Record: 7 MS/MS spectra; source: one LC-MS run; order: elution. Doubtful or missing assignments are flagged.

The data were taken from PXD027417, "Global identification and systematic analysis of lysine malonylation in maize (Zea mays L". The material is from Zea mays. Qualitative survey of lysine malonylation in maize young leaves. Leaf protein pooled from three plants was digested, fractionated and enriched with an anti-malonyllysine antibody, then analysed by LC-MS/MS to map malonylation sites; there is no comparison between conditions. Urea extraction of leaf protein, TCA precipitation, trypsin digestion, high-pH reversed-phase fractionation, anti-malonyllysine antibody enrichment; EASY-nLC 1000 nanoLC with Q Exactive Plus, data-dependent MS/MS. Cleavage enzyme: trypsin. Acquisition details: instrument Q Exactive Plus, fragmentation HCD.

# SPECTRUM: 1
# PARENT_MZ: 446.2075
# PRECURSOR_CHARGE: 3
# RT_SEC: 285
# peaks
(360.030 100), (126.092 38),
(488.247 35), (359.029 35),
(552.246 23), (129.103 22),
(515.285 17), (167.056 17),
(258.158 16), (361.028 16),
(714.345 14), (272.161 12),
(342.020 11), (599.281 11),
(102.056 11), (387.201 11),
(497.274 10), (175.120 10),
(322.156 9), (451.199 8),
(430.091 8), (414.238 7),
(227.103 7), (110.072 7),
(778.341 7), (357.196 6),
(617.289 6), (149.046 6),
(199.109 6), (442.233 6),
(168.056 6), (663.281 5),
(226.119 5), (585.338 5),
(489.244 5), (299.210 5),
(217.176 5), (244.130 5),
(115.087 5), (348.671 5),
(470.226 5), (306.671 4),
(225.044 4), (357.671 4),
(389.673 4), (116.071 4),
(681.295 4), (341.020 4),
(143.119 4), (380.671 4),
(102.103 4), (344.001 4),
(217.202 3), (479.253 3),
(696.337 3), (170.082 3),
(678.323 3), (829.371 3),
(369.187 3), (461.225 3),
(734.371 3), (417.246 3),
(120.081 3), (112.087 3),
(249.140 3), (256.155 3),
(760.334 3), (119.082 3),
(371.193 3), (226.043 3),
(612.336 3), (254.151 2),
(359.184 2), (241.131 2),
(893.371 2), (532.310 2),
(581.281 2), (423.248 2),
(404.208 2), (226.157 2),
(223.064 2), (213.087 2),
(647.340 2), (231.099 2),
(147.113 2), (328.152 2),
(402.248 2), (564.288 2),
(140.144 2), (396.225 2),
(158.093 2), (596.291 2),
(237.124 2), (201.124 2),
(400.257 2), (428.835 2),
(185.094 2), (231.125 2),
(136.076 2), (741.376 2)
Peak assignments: 102.056 [imm E]; 112.087 [imm R-NH3]; 158.093 [y1-NH3]; 175.120 [y1]; 258.158 [y2-CH4SO]; 322.156 [y2]; 357.671 [y6-CH4SO²⁺]; 380.671 [y6-H2O²⁺]; 387.201 [y3-CH4SO]; 389.673 [y6²⁺]; 451.199 [y3]; 488.247 [y4-CH4SO]; 489.244 [y4-CH4SO 13C]; 552.246 [y4]; 617.289 [y5-CH4SO]; 663.281 [y5-H2O]; 681.295 [y5]; 714.345 [y6-CH4SO]; 760.334 [y6-H2O]; 778.341 [y6]; 829.371 [y7-CH4SO]; 893.371 [y7]
Ranking:
1) TK[Malonyl]KDPETEM[Oxidation]R	low
2) TKK[Malonyl]DPETEM[Oxidation]R	low
Same sequence; the site is what is uncertain.

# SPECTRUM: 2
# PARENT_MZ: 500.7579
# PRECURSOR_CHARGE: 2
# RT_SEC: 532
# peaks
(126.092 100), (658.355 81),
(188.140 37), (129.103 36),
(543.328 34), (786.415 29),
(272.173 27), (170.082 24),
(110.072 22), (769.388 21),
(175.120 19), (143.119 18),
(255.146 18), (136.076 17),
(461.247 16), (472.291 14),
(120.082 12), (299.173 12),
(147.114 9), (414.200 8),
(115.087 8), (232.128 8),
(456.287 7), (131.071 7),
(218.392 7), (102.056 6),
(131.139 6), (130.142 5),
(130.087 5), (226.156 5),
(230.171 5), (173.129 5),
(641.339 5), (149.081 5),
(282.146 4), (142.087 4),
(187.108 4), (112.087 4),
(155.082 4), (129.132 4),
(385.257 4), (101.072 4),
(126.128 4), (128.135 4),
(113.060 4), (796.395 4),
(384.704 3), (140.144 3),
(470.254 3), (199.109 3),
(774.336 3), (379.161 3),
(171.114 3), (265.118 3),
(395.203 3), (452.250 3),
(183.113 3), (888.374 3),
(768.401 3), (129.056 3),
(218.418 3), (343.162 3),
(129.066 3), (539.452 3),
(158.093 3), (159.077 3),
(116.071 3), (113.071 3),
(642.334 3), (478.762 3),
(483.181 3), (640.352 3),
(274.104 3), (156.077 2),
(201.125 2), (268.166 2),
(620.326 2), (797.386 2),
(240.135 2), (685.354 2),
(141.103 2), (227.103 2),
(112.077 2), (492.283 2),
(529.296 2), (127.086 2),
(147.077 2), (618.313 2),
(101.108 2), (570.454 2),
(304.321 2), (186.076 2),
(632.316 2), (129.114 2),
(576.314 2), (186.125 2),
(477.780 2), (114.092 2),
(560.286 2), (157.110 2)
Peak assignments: 101.072 [imm Q]; 112.087 [imm R-NH3]; 129.114 [imm R]; 157.110 [y1-H2O]; 158.093 [y1-NH3]; 175.120 [y1]; 187.108 [a1]; 255.146 [y2-NH3]; 265.118 [b4²⁺]; 272.173 [y2]; 274.104 [int(DAS)]; 343.162 [b2]; 384.704 [y7-H2O²⁺]; 385.257 [y3]; 472.291 [y4]; 543.328 [y5]; 640.352 [y6-H2O]; 658.355 [y6]; 768.401 [y7-H2O]; 769.388 [y7-NH3]; 786.415 [y7]
Ranking:
1) K[Malonyl]QDASIPR	very high
Elemental formula: C41H69N13O16
Share of listed intensity explained: 35%

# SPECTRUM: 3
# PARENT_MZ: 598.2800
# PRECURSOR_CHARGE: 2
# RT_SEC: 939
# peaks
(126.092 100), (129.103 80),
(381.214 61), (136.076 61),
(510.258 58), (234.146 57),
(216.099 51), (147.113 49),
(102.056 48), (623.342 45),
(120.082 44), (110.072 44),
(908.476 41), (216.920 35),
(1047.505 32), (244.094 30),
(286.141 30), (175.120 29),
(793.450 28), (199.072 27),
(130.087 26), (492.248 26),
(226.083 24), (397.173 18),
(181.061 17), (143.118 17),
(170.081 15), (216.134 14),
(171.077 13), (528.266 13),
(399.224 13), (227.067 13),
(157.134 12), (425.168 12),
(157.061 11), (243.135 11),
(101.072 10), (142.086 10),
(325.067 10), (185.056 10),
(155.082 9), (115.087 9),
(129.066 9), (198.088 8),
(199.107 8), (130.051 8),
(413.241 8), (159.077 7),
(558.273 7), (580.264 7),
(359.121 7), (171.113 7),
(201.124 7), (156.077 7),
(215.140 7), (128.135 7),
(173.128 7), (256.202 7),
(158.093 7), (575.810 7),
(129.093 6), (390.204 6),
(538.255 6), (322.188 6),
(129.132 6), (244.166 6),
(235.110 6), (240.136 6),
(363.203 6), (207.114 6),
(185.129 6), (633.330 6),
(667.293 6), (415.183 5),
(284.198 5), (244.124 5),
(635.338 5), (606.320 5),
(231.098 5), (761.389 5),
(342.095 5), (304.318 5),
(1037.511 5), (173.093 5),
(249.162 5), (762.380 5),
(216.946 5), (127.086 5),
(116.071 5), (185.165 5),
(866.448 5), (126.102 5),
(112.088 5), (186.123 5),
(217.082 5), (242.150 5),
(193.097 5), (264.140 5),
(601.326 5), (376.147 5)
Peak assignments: 102.056 [imm E]; 120.082 [imm F]; 129.103 [y1-H2O]; 130.087 [y1-NH3]; 147.113 [y1]; 216.099 [a2]; 216.134 [y2-H2O]; 226.083 [b2-H2O]; 227.067 [b2-NH3]; 234.146 [y2]; 244.094 [b2]; 342.095 [b3-NH3]; 359.121 [b3]; 363.203 [y3-H2O]; 381.214 [y3]; 390.204 [int(LEF)]; 492.248 [y4-H2O]; 510.258 [y4]; 606.320 [y5-NH3]; 623.342 [y5]
Ranking:
1) NEDK[Malonyl]LEFSK	very high
Elemental formula: C51H78N12O21
Share of listed intensity explained: 41%

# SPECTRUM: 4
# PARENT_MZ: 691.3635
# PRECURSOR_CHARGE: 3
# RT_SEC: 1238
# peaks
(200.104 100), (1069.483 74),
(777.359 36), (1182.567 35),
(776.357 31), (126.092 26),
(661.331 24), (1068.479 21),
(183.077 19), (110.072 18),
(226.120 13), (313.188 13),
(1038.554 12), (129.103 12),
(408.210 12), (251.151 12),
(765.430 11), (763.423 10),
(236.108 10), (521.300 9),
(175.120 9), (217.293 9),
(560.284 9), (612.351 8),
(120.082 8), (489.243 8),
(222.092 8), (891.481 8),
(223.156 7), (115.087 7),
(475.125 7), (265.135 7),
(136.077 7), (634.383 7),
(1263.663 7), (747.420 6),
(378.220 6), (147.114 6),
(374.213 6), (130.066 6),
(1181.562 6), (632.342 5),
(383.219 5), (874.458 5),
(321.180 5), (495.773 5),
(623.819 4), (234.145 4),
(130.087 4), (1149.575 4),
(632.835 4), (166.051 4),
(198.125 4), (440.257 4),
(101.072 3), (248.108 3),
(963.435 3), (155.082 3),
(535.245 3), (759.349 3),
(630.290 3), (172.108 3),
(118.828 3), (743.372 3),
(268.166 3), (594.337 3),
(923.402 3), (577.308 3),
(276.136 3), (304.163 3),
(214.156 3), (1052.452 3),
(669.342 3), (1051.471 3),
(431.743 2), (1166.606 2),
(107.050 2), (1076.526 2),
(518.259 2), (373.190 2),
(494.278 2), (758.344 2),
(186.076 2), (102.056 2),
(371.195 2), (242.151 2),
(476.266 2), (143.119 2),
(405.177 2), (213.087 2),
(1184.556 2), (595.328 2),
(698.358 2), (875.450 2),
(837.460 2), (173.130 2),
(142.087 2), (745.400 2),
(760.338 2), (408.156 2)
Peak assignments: 101.072 [imm Q]; 102.056 [imm E]; 110.072 [imm H]; 120.082 [imm F]; 129.103 [y1-H2O]; 130.087 [y1-NH3]; 147.114 [y1]; 223.156 [a2]; 234.145 [y2]; 251.151 [b2]; 321.180 [y3]; 371.195 [int(QEI)]; 373.190 [int(PQF)]; 405.177 [int(FQE)]; 408.210 [y4]; 476.266 [b4-H2O]; 494.278 [b4]; 518.259 [int(FQEI)]; 521.300 [y5]; 577.308 [b5-H2O]; 595.328 [b5]; 623.819 [y11-NH3²⁺]; 630.290 [int(PQFQE)]; 632.342 [y11²⁺]; 632.835 [y11²⁺ 13C]; 634.383 [y6]; 743.372 [int(PQFQEI)]; 745.400 [y7-H2O]; 763.423 [y7]; 874.458 [y8-NH3]; 875.450 [y8-NH3 13C]; 891.481 [y8]; 1038.554 [y9]; 1149.575 [y10-NH3]; 1166.606 [y10]; 1263.663 [y11]
Ranking:
1) HLKDTK[Malonyl]PQFQEIISSSK	very high
Elemental formula: C91H146N24O31
Share of listed intensity explained: 24%

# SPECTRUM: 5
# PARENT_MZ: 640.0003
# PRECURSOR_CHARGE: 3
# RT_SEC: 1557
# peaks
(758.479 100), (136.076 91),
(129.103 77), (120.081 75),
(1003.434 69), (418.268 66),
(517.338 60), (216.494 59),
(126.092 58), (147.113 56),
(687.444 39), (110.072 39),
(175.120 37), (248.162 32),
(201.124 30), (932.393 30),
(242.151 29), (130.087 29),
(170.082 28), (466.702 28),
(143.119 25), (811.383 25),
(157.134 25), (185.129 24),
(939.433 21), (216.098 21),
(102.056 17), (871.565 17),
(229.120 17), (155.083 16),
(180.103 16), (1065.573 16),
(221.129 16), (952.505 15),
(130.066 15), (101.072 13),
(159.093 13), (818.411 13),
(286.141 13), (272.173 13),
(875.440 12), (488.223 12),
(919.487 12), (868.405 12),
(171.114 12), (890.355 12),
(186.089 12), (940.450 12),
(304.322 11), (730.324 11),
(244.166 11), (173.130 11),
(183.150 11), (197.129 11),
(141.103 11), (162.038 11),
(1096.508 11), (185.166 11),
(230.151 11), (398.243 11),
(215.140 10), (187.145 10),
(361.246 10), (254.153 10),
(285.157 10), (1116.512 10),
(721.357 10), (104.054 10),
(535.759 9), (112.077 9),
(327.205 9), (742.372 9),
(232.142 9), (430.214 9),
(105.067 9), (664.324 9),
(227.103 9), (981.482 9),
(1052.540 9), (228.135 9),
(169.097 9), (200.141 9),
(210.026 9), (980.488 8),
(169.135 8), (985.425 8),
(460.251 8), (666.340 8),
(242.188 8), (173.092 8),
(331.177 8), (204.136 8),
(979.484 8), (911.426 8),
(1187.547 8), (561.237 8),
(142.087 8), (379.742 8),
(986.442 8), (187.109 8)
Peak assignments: 101.072 [imm Q]; 104.054 [imm M]; 110.072 [imm H]; 120.081 [imm F]; 129.103 [y1-H2O]; 130.087 [y1-NH3]; 147.113 [y1]; 197.129 [b2-CH4SO]; 201.124 [y4-NH3²⁺]; 230.151 [y2-H2O]; 248.162 [y2]; 361.246 [y3]; 418.268 [y4]; 466.702 [b8²⁺]; 517.338 [y5]; 666.340 [b6-CH4SO]; 868.405 [b8-CH4SO]; 932.393 [b8]; 939.433 [b9-CH4SO]; 940.450 [b9-CH4SO 13C]; 985.425 [b9-H2O]; 986.442 [b9-H2O 13C]; 1003.434 [b9]; 1116.512 [b10]; 1187.547 [b11]
Ranking:
1) LM[Oxidation]QHGFSDAIAK[Malonyl]VGLTK	very high
Elemental formula: C84H136N22O27S
Share of listed intensity explained: 37%

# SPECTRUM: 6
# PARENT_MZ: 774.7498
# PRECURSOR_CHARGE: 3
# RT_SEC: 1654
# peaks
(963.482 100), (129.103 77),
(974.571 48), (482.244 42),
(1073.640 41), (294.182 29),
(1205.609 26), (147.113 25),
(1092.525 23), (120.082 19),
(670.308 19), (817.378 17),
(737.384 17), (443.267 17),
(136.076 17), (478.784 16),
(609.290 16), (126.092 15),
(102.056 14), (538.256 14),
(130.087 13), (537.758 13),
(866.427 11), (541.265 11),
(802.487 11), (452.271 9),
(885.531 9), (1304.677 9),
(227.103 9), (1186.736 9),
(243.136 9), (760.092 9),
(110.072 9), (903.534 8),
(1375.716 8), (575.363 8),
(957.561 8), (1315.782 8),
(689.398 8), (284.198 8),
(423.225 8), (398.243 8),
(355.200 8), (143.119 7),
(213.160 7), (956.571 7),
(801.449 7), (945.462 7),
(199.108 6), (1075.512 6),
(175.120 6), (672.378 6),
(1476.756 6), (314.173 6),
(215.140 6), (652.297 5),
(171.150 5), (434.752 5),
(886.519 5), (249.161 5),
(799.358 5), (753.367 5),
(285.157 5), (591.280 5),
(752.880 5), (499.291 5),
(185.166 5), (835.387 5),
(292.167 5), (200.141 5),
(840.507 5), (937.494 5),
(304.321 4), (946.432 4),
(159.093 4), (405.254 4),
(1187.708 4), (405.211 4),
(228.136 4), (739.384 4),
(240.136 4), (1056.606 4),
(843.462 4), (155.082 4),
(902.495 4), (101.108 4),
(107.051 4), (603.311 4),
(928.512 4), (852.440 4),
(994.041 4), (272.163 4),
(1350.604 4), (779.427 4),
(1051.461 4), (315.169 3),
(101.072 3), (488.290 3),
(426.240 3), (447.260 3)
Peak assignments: 101.108 [a1]; 102.056 [imm E]; 120.082 [imm F]; 129.103 [y1-H2O]; 130.087 [y1-NH3]; 136.076 [imm Y]; 147.113 [y1]; 185.166 [int(VL-CO)]; 199.108 [int(EP-CO)]; 200.141 [int(KA)]; 213.160 [int(VL)]; 215.140 [int(LT)]; 227.103 [int(EP)]; 228.136 [int(NL)]; 243.136 [int(LE)]; 272.163 [int(TAV)]; 284.198 [int(AVL)]; 292.167 [b2]; 294.182 [y2]; 315.169 [int(KAD)]; 355.200 [int(PEK)]; 405.211 [y3-H2O]; 405.254 [b3]; 423.225 [y3]; 426.240 [int(PEKA)]; 482.244 [y8²⁺]; 537.758 [y9-H2O²⁺]; 538.256 [y4]; 541.265 [int(PEKAD)]; 591.280 [y5-H2O]; 603.311 [y10²⁺]; 609.290 [y5]; 670.308 [int(PEKADE)]; 737.384 [y6]; 866.427 [y7]; 963.482 [y8]; 1092.525 [y9]; 1205.609 [y10]; 1304.677 [y11]; 1375.716 [y12]; 1476.756 [y13]
Ranking:
1) KYIK[Malonyl]NLTAVLEPEKADEFK	high
Elemental formula: C106H168N24O34
Share of listed intensity explained: 58%

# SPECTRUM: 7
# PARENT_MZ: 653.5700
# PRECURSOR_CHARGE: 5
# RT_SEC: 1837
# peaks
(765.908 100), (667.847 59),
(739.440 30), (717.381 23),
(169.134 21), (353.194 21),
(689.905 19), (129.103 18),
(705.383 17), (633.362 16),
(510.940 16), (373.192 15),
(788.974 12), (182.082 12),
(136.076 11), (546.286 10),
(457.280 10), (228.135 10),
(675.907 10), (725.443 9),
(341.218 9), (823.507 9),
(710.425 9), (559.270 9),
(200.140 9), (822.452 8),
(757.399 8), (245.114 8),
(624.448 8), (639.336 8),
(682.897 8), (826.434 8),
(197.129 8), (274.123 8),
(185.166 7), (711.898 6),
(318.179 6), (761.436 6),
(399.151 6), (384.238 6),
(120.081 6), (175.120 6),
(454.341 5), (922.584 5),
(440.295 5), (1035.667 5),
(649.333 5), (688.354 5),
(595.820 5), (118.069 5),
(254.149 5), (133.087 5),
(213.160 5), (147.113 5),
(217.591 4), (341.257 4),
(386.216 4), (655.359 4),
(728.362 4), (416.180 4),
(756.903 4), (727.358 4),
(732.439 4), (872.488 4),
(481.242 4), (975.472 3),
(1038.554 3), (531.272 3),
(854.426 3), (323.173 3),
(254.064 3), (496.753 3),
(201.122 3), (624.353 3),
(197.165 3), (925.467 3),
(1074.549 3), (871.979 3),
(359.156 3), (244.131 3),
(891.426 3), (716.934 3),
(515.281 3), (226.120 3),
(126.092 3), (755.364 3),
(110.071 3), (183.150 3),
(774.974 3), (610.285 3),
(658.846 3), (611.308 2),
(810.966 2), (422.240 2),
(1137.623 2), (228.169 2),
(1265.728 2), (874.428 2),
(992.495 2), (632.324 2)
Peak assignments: 136.076 [imm Y]; 169.134 [int(PV-CO)]; 175.120 [y1]; 185.166 [int(VI-CO)]; 197.129 [int(PV)]; 201.122 [int(VT)]; 213.160 [int(VI)]; 228.169 [b2]; 244.131 [int(KD)]; 254.149 [int(PVG)]; 341.257 [b3]; 353.194 [y5²⁺]; 386.216 [y3]; 399.151 [int(PDAD)]; 454.341 [b4]; 496.753 [y8²⁺]; 510.940 [y14³⁺]; 531.272 [int(YRPN)]; 546.286 [y9²⁺]; 595.820 [y10²⁺]; 611.308 [int(PDADIV)]; 639.336 [y11²⁺]; 655.359 [b11²⁺]; 658.846 [y12-H2O²⁺]; 667.847 [y12²⁺]; 688.354 [y5-NH3]; 705.383 [y5]; 711.898 [b12²⁺]; 717.381 [y13²⁺]; 756.903 [y14-H2O²⁺]; 757.399 [y14-NH3²⁺]; 761.436 [b13²⁺]; 765.908 [y14²⁺]; 810.966 [b14²⁺]; 822.452 [y15²⁺]; 871.979 [y16²⁺]; 872.488 [y16²⁺ 13C]; 874.428 [y7-NH3]; 975.472 [y8-NH3]; 992.495 [y8]
Ranking:
1) KVILKDK[Malonyl]PDADIVVLPVGSVVTADYRPNR	low
2) KVILK[Malonyl]DKPDADIVVLPVGSVVTADYRPNR	low
Same sequence; the site is what is uncertain.